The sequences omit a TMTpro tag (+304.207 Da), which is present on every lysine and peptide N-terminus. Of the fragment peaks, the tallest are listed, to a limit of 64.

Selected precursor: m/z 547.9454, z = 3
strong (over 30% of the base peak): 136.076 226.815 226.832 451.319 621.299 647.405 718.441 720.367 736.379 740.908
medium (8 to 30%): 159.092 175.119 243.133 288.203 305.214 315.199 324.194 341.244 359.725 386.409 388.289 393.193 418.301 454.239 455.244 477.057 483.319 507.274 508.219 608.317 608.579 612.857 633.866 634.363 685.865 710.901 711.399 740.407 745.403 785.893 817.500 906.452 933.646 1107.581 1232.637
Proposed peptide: SDTQWVIDSMR (99%)
Elemental formula: C64[13C]7H113N17[15N]2O23S
Precursor mass error: -0.6 ppm
Share of listed intensity explained: 25%
Bonds covered: 8 of 10
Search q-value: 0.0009
Order not fixed by the main ion series: S1-D2, S9-M10
Explained peaks: 159.092 imm(W) | 175.119 y1 | 305.214 whole tag | 393.193 y3 | 507.274 b2 | 508.219 y4 | 608.317 b3 | 621.299 y5 | 720.367 y6 | 736.379 b4 | 906.452 y7

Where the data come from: Protein digestion was performed with trypsin. Data acquired on Orbitrap Fusion Lumos.